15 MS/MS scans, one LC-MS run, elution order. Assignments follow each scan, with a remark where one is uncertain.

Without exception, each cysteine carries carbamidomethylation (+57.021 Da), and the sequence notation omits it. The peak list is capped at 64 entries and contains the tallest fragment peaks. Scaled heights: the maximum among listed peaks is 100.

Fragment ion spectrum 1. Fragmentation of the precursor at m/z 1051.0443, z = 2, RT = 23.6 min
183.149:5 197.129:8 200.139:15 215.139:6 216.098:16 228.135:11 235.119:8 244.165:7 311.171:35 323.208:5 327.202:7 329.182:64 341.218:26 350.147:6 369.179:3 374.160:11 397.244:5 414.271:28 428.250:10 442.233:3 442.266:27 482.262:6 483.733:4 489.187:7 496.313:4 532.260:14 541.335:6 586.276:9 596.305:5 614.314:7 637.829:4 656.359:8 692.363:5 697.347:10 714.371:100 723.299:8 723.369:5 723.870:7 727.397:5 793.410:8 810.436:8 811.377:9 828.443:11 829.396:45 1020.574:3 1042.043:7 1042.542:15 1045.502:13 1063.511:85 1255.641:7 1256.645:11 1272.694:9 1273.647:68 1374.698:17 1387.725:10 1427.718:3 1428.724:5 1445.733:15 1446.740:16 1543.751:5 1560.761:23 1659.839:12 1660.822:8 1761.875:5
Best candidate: ITNIVDATPIPHN[+0.9840]GCRPPK - 99%
Theoretical neutral mass: 2100.0786 Da
Cleavages seen: 12 of 18
Protein's organism: Aliivibrio salmonicida
Peaks accounted for: b2-H2O 197.129; int NI-CO 200.139; b2 215.139; int TN 216.098; int NI 228.135; int PH 235.119; y2 244.165; b3-H2O 311.171; y3-H2O 323.208; int NIV 327.202; b3 329.182; y3 341.218; int PHN[+0.9840] 350.147; int GCR 374.160; a4 414.271; int TNIV 428.250; b4 442.266; int N[+0.9840]GCR 489.187; y9²⁺ 532.260; b5 541.335; b6 656.359; y6-NH3 697.347; y6 714.371; int PHN[+0.9840]GCR 723.299; y13²⁺ 723.369; y13²⁺ M+1 723.870; b7 727.397; b8-H2O 810.436; b8 828.443; y7 829.396; b10-H2O 1020.574; prec-H2O²⁺ 1042.043; prec-NH3²⁺ 1042.542; y9 1063.511; b12 1272.694; y11 1273.647; y12 1374.698; b13 1387.725; b14-NH3 1427.718; y13 1445.733; y13 M+1 1446.740; y14 1560.761; y15 1659.839

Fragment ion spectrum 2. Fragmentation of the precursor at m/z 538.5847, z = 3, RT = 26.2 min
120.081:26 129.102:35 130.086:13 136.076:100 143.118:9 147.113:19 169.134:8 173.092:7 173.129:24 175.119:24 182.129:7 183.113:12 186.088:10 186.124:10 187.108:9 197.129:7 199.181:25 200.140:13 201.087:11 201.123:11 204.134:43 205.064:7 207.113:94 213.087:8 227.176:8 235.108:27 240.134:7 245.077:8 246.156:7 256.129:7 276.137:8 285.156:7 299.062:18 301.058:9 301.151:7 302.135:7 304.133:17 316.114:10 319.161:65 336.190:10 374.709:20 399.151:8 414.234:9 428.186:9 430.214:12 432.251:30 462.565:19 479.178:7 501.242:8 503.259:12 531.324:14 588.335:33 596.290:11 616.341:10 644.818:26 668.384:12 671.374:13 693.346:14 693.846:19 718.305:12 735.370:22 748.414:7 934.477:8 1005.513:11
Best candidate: AYEDAETVM[+15.9949]GVIN[+0.9840]GK - 99%
Theoretical neutral mass: 1612.7291 Da
Cleavages seen: 7 of 14
Protein's organism: Aliivibrio salmonicida
Peaks accounted for: y1-H2O 129.102; y1-NH3 130.086; immonium Y 136.076; y1 147.113; int AE-CO 173.092; int TV-CO 173.129; int TV-H2O 183.113; y2-H2O 186.124; y2-NH3 187.108; int AE 201.087; int TV 201.123; y2 204.134; int M[+15.9949]G 205.064; a2 207.113; b2 235.108; int ED 245.077; y3-H2O 301.151; y3-NH3 302.135; int VM[+15.9949]G 304.133; int EDA 316.114; y3 319.161; y4-H2O 414.234; b4 479.178; y6 588.335; y7-CH4SO 671.374; y7 735.370

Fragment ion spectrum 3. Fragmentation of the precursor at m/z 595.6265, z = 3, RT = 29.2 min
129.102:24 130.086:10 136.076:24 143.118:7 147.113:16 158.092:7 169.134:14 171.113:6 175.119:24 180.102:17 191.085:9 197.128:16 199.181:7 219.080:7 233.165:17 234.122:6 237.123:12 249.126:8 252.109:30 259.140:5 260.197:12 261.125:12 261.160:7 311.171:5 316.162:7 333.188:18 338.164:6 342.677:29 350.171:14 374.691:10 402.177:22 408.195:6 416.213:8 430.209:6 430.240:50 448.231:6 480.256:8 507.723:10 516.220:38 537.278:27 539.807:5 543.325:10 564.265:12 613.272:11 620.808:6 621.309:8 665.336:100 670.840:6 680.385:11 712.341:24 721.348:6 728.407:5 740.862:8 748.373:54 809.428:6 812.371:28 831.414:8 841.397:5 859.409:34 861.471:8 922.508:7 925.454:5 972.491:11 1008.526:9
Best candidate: TYHNPVFIM[+15.9949]AGGFGTR at M+1 - 99%
Theoretical neutral mass: 1782.8512 Da
Cleavages seen: 11 of 15
Protein's organism: Aliivibrio salmonicida
Peaks accounted for: immonium Y 136.076; y1-NH3 158.092; int PV-CO 169.134; y1 175.119; int M[+15.9949]A-CO 191.085; int PV 197.128; int M[+15.9949]A 219.080; int FI-CO 233.165; a2 237.123; int HN 252.109; y2-NH3 259.140; int IM[+15.9949] 261.125; int FI 261.160; int NPV 311.171; y3-NH3 316.162; y3 333.188; b3 402.177; int FIM[+15.9949] 408.195; b7²⁺ 430.209; int HNPV 448.231; y4 480.256; b4 516.220; y5 537.278; b5 613.272; y7 665.336; b6 712.341; y8-CH4SO 748.373; y8 812.371; a7 831.414; b7-H2O 841.397; b7 859.409; y9 925.454; b8 972.491; y10-CH4SO 1008.526

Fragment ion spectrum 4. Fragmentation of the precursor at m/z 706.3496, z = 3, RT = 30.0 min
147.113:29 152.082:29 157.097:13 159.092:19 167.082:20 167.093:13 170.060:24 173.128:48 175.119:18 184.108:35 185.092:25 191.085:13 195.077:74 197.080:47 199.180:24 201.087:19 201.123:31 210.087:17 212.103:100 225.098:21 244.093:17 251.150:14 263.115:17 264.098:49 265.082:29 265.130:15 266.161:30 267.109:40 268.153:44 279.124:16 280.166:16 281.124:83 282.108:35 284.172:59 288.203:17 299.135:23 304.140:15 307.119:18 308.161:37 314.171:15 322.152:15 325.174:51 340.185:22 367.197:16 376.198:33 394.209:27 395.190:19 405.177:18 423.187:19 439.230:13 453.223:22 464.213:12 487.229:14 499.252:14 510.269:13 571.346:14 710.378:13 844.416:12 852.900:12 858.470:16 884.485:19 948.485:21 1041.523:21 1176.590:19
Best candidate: NPSLSLATSHLTTEYW[+31.9898]HK - 30%
Peaks accounted for: y1 147.113; immonium W 159.092; a2 184.108; b2-NH3 195.077; b2 212.103; y2-H2O 266.161; b3-H2O 281.124; b3-NH3 282.108; y2 284.172; b3 299.135; b4-H2O 394.209; b4-NH3 395.190; int TSHL 439.230; b5 499.252

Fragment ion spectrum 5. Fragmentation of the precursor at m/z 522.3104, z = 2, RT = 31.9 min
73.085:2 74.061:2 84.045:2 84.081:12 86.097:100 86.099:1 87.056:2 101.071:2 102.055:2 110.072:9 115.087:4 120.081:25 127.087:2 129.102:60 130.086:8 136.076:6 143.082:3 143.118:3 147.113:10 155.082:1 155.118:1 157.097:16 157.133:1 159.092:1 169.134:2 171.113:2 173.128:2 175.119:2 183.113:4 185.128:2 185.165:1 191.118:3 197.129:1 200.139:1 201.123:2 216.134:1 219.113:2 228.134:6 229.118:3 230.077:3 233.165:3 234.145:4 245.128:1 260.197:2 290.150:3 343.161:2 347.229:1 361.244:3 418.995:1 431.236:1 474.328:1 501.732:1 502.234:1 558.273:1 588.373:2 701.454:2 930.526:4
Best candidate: INN[+0.9840]LNLTLK - 55% / IN[+0.9840]NLNLTLK - 40%
The fragments leave the site open.
Protein's organism: Aliivibrio salmonicida
Peaks accounted for (top candidate): immonium T 74.061; immonium K-NH3 84.081; immonium L/I 86.097; immonium N 87.056; y1-H2O 129.102; y1-NH3 130.086; y1 147.113; a2 200.139; int N[+0.9840]L-CO 201.123; b2 228.134; int N[+0.9840]L 229.118; int NN[+0.9840] 230.077; y2 260.197; b3 343.161; y3 361.244; y4 474.328; y5 588.373; y6 701.454; y8 930.526

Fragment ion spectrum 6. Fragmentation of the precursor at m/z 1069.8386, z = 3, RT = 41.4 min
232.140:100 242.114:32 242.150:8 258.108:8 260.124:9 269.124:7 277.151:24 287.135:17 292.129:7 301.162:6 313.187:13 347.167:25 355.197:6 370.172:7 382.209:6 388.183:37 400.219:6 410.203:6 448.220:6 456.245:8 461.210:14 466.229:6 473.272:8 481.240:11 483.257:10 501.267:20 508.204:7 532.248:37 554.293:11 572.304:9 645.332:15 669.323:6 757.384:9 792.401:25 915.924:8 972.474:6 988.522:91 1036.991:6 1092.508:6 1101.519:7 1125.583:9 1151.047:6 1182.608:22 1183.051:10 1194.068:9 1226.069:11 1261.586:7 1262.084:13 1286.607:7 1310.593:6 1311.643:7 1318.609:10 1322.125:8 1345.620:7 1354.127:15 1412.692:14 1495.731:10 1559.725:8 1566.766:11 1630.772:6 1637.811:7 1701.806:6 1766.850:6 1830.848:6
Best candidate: TSAQLANASYQEIEAAM[+15.9949]TEGHPVFIANN[+0.9840]GR - 99%
Theoretical neutral mass: 3206.4939 Da
Cleavages seen: 23 of 29
Protein's organism: Aliivibrio salmonicida
Peaks accounted for: y2 232.140; b3-H2O 242.114; int QL 242.150; int QE 258.108; b3 260.124; int SAQ-H2O 269.124; int SAQ 287.135; int YQ 292.129; int AQL 313.187; y3 347.167; b4-H2O 370.172; b4 388.183; int SAQL 400.219; y4 461.210; a5 473.272; b5-H2O 483.257; b5 501.267; int SYQE 508.204; y5 532.248; b6-H2O 554.293; b6 572.304; y6 645.332; b7-NH3 669.323; b8 757.384; y7 792.401; y17²⁺ 915.924; y18²⁺ 972.474; y9 988.522; y19²⁺ 1036.991; y20-NH3²⁺ 1092.508; y10 1125.583; y11 1182.608; y22-CH4SO²⁺ 1194.068; y22²⁺ 1226.069; y23²⁺ 1261.586; y23²⁺ M+1 1262.084; y24-CH4SO²⁺ 1286.607; y12 1311.643; y24²⁺ 1318.609; y25-CH4SO²⁺ 1322.125; y25-NH3²⁺ 1345.620; y25²⁺ 1354.127; y13 1412.692; y14-CH4SO 1495.731; y14 1559.725; y15-CH4SO 1566.766; y15 1630.772; y16-CH4SO 1637.811; y16 1701.806; y17-CH4SO 1766.850; y17 1830.848

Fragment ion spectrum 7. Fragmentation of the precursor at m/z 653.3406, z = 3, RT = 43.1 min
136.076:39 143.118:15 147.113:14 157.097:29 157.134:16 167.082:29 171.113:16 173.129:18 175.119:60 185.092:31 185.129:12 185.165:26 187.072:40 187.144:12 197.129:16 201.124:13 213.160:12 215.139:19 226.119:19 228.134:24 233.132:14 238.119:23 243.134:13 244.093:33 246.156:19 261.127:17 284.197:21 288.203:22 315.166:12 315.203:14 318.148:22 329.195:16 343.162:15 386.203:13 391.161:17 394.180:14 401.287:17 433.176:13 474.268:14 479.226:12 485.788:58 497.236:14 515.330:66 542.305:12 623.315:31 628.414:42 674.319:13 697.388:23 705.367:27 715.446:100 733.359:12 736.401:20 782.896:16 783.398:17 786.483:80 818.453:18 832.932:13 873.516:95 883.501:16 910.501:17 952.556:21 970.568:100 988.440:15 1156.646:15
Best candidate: GAN[+0.9840]GLM[+15.9949]IGAGEPSASINLIR - 95%
Theoretical neutral mass: 1956.9939 Da
Cleavages seen: 11 of 19
Protein's organism: Aliivibrio salmonicida
Peaks accounted for: int GL-CO 143.118; int PS-CO 157.097; int PS-H2O 167.082; int GL 171.113; int SI-CO 173.129; y1 175.119; int PS 185.092; int AN[+0.9840] 187.072; int SI 201.124; int IN 228.134; int LM[+15.9949]-CO 233.132; b3 244.093; int LM[+15.9949] 261.127; y2 288.203; int SIN 315.166; int GLM[+15.9949] 318.148; int PSAS 343.162; int ASIN 386.203; y3 401.287; int N[+0.9840]GLM[+15.9949] 433.176; y9²⁺ 485.788; b6-CH4SO 497.236; y4 515.330; y5 628.414; b7 674.319; y6 715.446; y7 786.483; y8 873.516; y9-H2O 952.556; y9 970.568; b11 988.440

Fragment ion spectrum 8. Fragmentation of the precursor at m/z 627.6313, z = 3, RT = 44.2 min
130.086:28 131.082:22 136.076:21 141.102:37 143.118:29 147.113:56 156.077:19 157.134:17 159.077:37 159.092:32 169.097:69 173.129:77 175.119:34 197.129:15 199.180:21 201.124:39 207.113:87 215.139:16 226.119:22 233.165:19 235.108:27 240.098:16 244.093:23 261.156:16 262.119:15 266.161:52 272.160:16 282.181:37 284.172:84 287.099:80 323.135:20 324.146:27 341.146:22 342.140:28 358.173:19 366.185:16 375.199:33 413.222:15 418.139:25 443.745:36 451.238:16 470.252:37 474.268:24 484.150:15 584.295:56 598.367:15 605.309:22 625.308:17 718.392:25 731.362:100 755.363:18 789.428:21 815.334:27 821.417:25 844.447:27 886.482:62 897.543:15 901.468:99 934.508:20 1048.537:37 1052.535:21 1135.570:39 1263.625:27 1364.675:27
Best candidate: VN[+0.9840]GNMTGASFGLFNWHK - 95%
Theoretical neutral mass: 1879.8676 Da
Cleavages seen: 11 of 16
Protein's organism: Aliivibrio salmonicida
Peaks accounted for: y1-NH3 130.086; y1 147.113; immonium W 159.092; y2-H2O 266.161; y2 284.172; int N[+0.9840]GN 287.099; y5²⁺ 366.185; int N[+0.9840]GNM 418.139; y7²⁺ 451.238; y3 470.252; y4 584.295; y5 731.362; b9-H2O 815.334; y6 844.447; y7 901.468; y8 1048.537; y9 1135.570; y11 1263.625; y12 1364.675

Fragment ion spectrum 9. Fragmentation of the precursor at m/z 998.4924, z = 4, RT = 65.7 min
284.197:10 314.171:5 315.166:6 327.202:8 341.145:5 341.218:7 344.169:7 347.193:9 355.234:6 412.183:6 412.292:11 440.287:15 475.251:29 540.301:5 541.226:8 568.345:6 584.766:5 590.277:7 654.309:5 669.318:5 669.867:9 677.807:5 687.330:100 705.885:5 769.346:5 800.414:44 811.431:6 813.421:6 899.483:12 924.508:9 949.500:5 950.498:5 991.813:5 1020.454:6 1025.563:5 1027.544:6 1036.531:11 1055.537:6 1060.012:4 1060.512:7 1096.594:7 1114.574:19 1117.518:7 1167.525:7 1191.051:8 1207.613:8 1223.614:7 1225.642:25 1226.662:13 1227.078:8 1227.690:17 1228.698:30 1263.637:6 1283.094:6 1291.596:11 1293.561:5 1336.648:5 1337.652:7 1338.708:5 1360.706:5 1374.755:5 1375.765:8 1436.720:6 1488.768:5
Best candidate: GILGVQGGELTAELAEAFDYDTNHGAFVSQVLPDGAAEK at M+1 - 99%
Theoretical neutral mass: 3988.9331 Da
Cleavages seen: 23 of 38
Protein's organism: Aliivibrio salmonicida
Peaks accounted for: b3 284.197; int AEL 314.171; int VSQ 315.166; int PDGA 341.145; b4 341.218; y7²⁺ 344.169; y3 347.193; int PDGAA 412.183; a5 412.292; b5 440.287; y5 475.251; int PDGAAE 541.226; b6 568.345; y6 590.277; y7-H2O 669.318; y7 687.330; y8 800.414; b9 811.431; y16²⁺ 813.421; y9 899.483; b10 924.508; b11 1025.563; y10 1027.544; y20²⁺ 1060.012; y30³⁺ 1060.512; b12 1096.594; y11 1114.574; y21²⁺ 1117.518; y22²⁺ 1191.051; b13 1225.642; y13 1360.706; y15 1488.768

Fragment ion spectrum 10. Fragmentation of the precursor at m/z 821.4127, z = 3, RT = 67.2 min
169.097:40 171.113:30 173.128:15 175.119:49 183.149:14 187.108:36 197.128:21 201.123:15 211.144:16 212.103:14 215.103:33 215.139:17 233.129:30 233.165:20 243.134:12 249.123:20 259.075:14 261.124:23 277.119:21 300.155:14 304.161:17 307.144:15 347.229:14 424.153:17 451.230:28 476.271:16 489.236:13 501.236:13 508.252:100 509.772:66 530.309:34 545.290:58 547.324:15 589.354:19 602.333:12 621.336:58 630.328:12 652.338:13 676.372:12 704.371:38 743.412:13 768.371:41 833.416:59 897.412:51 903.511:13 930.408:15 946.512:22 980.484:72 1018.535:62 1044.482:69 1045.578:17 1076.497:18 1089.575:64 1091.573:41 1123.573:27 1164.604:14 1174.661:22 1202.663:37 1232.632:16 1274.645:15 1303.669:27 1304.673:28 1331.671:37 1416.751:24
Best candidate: VDPYLRPLYDALFEM[+15.9949]LGFER at M+2 - 99%
Theoretical neutral mass: 2459.2195 Da
Cleavages seen: 11 of 19
Protein's organism: Aliivibrio salmonicida
Peaks accounted for: y1 175.119; a2 187.108; b2 215.103; int DAL 300.155; y2 304.161; int FEM[+15.9949] 424.153; y3 451.230; int DPYL 489.236; y4 508.252; int PYLR 530.309; y5 621.336; b11²⁺ 652.338; y6-CH4SO 704.371; y6 768.371; y7-CH4SO 833.416; y7 897.412; y8-CH4SO 980.484; y8 1044.482; y18-CH4SO²⁺ 1091.573; y18²⁺ 1123.573; y10-CH4SO 1164.604; b10 1232.632; b11 1303.669; b11 M+1 1304.673; b12 1416.751

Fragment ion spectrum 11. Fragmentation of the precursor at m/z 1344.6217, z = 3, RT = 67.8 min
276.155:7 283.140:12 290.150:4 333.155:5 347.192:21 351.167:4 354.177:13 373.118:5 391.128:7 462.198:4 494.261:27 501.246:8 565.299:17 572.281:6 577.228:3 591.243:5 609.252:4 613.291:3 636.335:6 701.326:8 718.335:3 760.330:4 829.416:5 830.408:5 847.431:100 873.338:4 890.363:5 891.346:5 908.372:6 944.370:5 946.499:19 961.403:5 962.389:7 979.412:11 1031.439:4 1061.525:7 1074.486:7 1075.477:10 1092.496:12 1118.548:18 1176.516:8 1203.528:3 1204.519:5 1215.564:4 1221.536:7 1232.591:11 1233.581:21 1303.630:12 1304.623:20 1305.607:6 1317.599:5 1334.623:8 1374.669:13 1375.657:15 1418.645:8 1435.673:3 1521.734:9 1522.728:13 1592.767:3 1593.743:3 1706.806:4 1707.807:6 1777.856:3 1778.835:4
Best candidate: ASGYTEGNQAIEITSEVCTELAN[+0.9840]AFAANGDVPNAAFAEK - 50% / ASGYTEGNQAIEITSEVCTELANAFAAN[+0.9840]GDVPNAAFAEK - 10% / ASGYTEGNQAIEITSEVCTELANAFAANGDVPNAAFAEK at M+1 - 10%
Peaks accounted for (top candidate): y2 276.155; int PNA 283.140; int AFA 290.150; y3 347.192; int PNAA 354.177; int CTE-H2O 373.118; int CTE 391.128; b5-H2O 462.198; y4 494.261; int PNAAF 501.246; y5 565.299; int PNAAFA 572.281; b6-H2O 591.243; b6 609.252; y6 636.335; y8-H2O 829.416; y8-NH3 830.408; y8 847.431; b9-H2O 890.363; b9-NH3 891.346; b9 908.372; y9 946.499; b10-H2O 961.403; b10-NH3 962.389; b10 979.412; y10 1061.525; b11-H2O 1074.486; b11-NH3 1075.477; b11 1092.496; y11 1118.548; b12-H2O 1203.528; b12-NH3 1204.519; y12-NH3 1215.564; b12 1221.536; y12 1232.591; y13 1303.630; b13-NH3 1317.599; b13 1334.623; y14 1374.669; b14-NH3 1418.645; b14 1435.673; y15 1521.734; y15 M+1 1522.728; y16 1592.767; y17 1707.807; y18 1778.835

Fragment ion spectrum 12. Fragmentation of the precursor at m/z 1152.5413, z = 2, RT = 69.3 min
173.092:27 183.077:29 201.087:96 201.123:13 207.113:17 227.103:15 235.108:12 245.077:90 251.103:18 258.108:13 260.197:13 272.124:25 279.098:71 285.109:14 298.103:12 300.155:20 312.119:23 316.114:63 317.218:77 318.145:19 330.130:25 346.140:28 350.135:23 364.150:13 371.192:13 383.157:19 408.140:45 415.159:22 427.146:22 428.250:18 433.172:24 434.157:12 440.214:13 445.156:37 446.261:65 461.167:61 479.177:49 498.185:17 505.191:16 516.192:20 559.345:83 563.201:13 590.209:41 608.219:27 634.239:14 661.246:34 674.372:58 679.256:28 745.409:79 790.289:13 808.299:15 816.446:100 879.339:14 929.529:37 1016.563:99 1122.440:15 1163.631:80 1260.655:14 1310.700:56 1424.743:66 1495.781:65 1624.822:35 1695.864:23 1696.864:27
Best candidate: EAYDEAEANFFSLAADIEGLK at M+1 - 99%
Theoretical neutral mass: 2302.0641 Da
Cleavages seen: 18 of 20
Protein's organism: Aliivibrio salmonicida
Peaks accounted for: a2 173.092; b2-H2O 183.077; b2 201.087; int SL 201.123; int AY-CO 207.113; int AY 235.108; int DE 245.077; int YD-CO 251.103; int AAD 258.108; y2 260.197; int AEA 272.124; int YD 279.098; int DEA-H2O 298.103; int ADI 300.155; int EAE-H2O 312.119; int DEA 316.114; y3 317.218; int EAE 330.130; b3-H2O 346.140; int AYD 350.135; b3 364.150; int LAAD 371.192; int YDE 408.140; y4-H2O 428.250; int DEAE 445.156; y4 446.261; b4-H2O 461.167; b4 479.177; y5 559.345; b5-H2O 590.209; b5 608.219; b6-H2O 661.246; y6 674.372; b6 679.256; y7 745.409; b7-H2O 790.289; b7 808.299; y8 816.446; b8 879.339; y9 929.529; y10 1016.563; b10-H2O 1122.440; y11 1163.631; y12 1310.700; y13 1424.743; y14 1495.781; y15 1624.822; y16 1695.864; y16 M+1 1696.864

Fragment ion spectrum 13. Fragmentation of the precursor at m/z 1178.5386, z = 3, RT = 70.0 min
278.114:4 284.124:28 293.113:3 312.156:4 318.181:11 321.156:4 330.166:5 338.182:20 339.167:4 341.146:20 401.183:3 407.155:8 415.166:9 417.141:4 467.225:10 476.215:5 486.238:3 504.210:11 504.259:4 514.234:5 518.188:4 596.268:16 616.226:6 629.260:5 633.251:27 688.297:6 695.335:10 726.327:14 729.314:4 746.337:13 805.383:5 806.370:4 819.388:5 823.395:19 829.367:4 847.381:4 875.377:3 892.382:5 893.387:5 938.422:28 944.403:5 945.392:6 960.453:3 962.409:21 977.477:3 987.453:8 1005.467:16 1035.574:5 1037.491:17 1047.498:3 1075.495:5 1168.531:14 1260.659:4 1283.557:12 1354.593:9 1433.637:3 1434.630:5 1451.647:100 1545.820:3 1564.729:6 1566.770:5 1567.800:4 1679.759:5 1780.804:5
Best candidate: AFVWDDTGLPENYEITDIPADMVDQVEEYR at M+3 - 85% / AFVWDDTGLPEN[+0.9840]YEITDIPADMVDQVEEYR at M+2 - 15%
Deamidation and a 13C precursor both add about 1 Da.
Theoretical neutral mass: 3529.5871 Da
Cleavages seen: 18 of 29
Protein's organism: Aliivibrio salmonicida
Peaks accounted for (top candidate): int NY 278.114; int PAD 284.124; int YE 293.113; int ITD-H2O 312.156; b3 318.181; y2-NH3 321.156; int ITD 330.166; y2 338.182; y5-H2O²⁺ 339.167; int PEN 341.146; int VWD 401.183; int ENY 407.155; int PADM 415.166; int WDD 417.141; y3 467.225; int PENY 504.210; b4 504.259; int PADMV 514.234; int WDDT 518.188; y4 596.268; int PADMVD 629.260; int PENYE 633.251; y5 695.335; y12²⁺ 726.327; int PENYEI 746.337; y6-H2O 805.383; y6-NH3 806.370; y6 823.395; b8 892.382; b8 M+1 893.387; y7 938.422; a9 977.477; b9-H2O 987.453; b9 1005.467; y8 1037.491; y9 1168.531; y10 1283.557; y11 1354.593; y12-H2O 1433.637; y12-NH3 1434.630; y12 1451.647; y13 1564.729; y14 1679.759; y15 1780.804

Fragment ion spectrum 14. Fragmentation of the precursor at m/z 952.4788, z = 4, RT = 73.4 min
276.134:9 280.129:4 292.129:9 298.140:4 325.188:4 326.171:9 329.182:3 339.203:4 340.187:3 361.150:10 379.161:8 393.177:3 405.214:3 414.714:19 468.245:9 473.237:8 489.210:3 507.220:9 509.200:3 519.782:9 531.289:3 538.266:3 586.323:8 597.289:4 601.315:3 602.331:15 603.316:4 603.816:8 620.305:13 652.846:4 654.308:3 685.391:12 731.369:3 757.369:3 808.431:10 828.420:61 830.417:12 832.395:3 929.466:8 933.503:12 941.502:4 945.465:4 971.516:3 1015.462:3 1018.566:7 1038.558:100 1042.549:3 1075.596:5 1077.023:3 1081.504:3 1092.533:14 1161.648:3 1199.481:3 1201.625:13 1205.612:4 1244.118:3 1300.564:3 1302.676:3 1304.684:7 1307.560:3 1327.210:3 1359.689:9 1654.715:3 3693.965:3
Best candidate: NTYQLPDLFLVMATQNPIEQEGTYPLPEAQLDR at M+2 - 95%
Theoretical neutral mass: 3803.8716 Da
Cleavages seen: 16 of 32
Protein's organism: Aliivibrio salmonicida
Peaks accounted for: int PEA-H2O 280.129; int YQ 292.129; int PEA 298.140; int NPI 325.188; int LPD 326.171; int QLP 339.203; int PIE 340.187; b3-H2O 361.150; b3 379.161; int TYQ 393.177; int YQL 405.214; y7²⁺ 414.714; int PIEQ 468.245; int PDLF 473.237; b4-H2O 489.210; b4 507.220; y9²⁺ 519.782; y4 531.289; int PDLFL 586.323; int PIEQE 597.289; y10²⁺ 601.315; y5 602.331; b5 620.305; int PIEQEG 654.308; int PDLFLV 685.391; y6 731.369; y7 828.420; y8 941.502; b8 945.465; y9 1038.558; b9 1092.533; y10 1201.625; b10 1205.612; y11 1302.676; b11 1304.684; y12 1359.689

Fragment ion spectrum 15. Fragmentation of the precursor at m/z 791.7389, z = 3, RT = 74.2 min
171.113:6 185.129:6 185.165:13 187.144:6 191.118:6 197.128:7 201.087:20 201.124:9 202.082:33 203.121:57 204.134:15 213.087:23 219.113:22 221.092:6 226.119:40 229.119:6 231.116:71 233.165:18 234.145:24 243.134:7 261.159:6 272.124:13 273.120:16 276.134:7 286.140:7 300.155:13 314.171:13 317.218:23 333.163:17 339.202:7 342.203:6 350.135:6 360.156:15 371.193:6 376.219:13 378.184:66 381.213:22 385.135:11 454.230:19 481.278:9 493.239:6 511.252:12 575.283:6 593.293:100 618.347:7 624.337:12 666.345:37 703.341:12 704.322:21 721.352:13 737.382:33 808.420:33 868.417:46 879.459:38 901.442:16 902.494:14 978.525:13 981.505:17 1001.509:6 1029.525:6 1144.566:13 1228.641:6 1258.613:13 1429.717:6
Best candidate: MVFLPGALDGLNYLFQPDFSK at M+1 - 99%
Theoretical neutral mass: 2371.1922 Da
Cleavages seen: 11 of 20
Protein's organism: Aliivibrio salmonicida
Peaks accounted for: int GL 171.113; int AL 185.129; int LD-CO 201.124; a2 203.121; int PD 213.087; int QP 226.119; int LD 229.119; b2 231.116; int FL-CO 233.165; y2 234.145; int FL 261.159; int FQ 276.134; int LDG 286.140; int ALD 300.155; int LPGA 339.202; int DFS 350.135; int PDF 360.156; b3 378.184; y3 381.213; int PGALD 454.230; int PGALDG 511.252; y5-H2O 575.283; y5 593.293; y6-H2O 703.341; y6-NH3 704.322; y6 721.352; y7 868.417; y8 981.505; b10 1001.509; y9 1144.566; b12 1228.641; y10 1258.613

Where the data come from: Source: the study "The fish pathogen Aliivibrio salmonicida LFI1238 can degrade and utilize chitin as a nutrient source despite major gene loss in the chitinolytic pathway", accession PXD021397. Source organism: Aliivibrio salmonicida LFI1238. Experimental condition: strain: LFI1238; medium: minimal medium with 1% beta-chitin as sole carbon source; time: mid-exponential phase. Digest: trypsin. MS instrument: Q Exactive | fragmentation: HCD.